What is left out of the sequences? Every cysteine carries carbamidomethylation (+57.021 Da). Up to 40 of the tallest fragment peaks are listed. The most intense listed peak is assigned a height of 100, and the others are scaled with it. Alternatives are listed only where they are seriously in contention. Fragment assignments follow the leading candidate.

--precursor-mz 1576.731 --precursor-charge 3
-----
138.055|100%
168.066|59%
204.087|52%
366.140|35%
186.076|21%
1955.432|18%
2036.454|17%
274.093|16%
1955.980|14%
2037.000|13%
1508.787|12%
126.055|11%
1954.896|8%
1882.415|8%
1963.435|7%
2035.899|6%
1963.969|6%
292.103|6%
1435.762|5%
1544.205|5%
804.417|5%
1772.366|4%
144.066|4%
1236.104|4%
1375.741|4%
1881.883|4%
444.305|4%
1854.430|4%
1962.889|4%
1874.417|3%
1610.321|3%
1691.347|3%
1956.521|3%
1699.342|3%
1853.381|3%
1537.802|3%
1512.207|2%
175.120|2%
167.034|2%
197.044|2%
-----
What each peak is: none made
ID: no peptide assigned
Neutral mass: 4727.171 Da

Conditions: Sample from Homo sapiens. Sample details: material: integrin adhesion complexes from keratinocytes; time: 72 h culture; extract: DTBP-crosslinked integrin adhesion complex isolation, in-gel trypsin digestion. Protein cleavage by trypsin. Instrument: Q Exactive HF.